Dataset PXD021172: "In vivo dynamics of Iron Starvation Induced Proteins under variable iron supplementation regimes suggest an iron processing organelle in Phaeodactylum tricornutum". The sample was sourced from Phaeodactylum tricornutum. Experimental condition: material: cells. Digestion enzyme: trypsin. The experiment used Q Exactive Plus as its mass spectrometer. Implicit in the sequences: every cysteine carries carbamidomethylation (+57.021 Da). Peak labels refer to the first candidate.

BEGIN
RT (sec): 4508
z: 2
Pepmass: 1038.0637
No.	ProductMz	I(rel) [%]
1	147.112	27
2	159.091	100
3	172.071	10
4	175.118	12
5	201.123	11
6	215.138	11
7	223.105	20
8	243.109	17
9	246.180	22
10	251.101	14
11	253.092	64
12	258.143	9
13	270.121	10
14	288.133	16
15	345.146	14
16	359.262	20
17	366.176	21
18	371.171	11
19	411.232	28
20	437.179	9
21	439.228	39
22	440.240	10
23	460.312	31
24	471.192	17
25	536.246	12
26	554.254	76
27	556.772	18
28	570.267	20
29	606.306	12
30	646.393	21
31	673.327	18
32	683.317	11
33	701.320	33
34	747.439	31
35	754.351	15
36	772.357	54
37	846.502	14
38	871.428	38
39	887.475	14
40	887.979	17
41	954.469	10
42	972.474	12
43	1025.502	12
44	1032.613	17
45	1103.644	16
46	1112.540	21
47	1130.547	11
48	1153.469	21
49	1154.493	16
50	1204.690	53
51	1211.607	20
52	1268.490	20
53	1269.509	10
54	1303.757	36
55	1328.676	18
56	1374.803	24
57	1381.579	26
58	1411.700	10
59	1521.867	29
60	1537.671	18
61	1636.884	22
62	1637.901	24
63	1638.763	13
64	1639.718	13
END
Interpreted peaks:
147.112: y1 +K
246.180: y2 +V
359.262: y3 +L
460.312: y4 +T
646.393: y5 +W
747.439: y6 +T
846.502: y7 +V
1032.613: y9 +SV
1103.644: y10 +A
1204.690: y11 +T
1303.757: y12 +V
1374.803: y13 +A
1521.867: y14 +F
1636.884: y15 +D
887.475: y16 2+ +H
439.228: b4
554.254: b5 +D
701.320: b6 +F
772.357: b7 +A
871.428: b8 +V
972.474: b9 +T
1130.547: b11 +AS
1328.676: b13 +VV
536.246: b5-H2O
683.317: b6-H2O
754.351: b7-H2O
954.469: b9-H2O
1025.502: b10-H2O
1112.540: b11-H2O
556.772: b11-H2O 2+
1211.607: b12-H2O
606.306: b12-H2O 2+
1411.700: b14-H2O
411.232: a4
673.327: a6
201.123: internal-SI
215.138: internal-TL
253.092: internal-HD
258.143: internal-ASV
270.121: internal-TW-H2O
288.133: internal-TW
366.176: internal-IHD
159.091: imm W
887.979: y16 2+ 13C
1637.901: y15 13C
Possible sequences:
1. TSIHDFAVTASVVTWTLVK: 99%
PTMs: none | Molecular formula: C96H151N23O28 | Backbone bonds with an ion: 16 of 18 | Observed mass: 2074.113 Da